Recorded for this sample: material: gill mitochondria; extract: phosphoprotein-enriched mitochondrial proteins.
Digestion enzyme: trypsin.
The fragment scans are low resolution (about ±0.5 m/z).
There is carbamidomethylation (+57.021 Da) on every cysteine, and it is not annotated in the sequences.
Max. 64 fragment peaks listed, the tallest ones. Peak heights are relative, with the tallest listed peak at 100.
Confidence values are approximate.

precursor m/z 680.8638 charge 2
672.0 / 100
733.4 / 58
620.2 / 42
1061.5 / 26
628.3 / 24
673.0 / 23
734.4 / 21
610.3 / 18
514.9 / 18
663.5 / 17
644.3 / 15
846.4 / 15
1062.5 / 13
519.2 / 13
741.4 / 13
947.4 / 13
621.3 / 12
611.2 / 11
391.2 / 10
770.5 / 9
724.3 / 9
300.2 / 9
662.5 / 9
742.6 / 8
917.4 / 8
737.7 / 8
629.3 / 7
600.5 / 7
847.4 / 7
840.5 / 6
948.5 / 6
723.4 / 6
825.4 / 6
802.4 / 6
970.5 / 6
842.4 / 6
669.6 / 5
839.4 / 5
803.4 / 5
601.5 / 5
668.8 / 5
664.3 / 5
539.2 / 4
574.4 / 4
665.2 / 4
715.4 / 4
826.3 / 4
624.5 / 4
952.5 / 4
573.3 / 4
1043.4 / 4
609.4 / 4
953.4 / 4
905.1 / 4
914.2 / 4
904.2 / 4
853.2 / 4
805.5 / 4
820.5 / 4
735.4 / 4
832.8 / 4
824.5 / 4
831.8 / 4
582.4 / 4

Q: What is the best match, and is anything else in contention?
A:
* LWNTLLTQTDR (0.99)

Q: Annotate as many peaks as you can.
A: 391.2 = y3 | 519.2 = y4 | 620.2 = y5 | 733.4 = y6 | 846.4 = y7 | 947.4 = y8 | 1061.5 = y9 | 300.2 = b2 | 628.3 = b5 | 741.4 = b6 | 842.4 = b7 | 970.5 = b8 | 610.3 = b5-H2O | 723.4 = b6-H2O | 724.3 = b6-NH3 | 824.5 = b7-H2O | 825.4 = b7-NH3 | 952.5 = b8-H2O | 672.0 = precursor-H2O^2+ | 621.3 = y5 M+1 | 629.3 = b5 M+1 | 734.4 = y6 M+1 | 847.4 = y7 M+1 | 948.5 = y8 M+1 | 1062.5 = y9 M+1

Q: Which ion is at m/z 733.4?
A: m/z 733.4 represents y6, namely the last 6 residues (LTQTDR), charge 1+.

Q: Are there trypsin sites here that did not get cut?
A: It has none.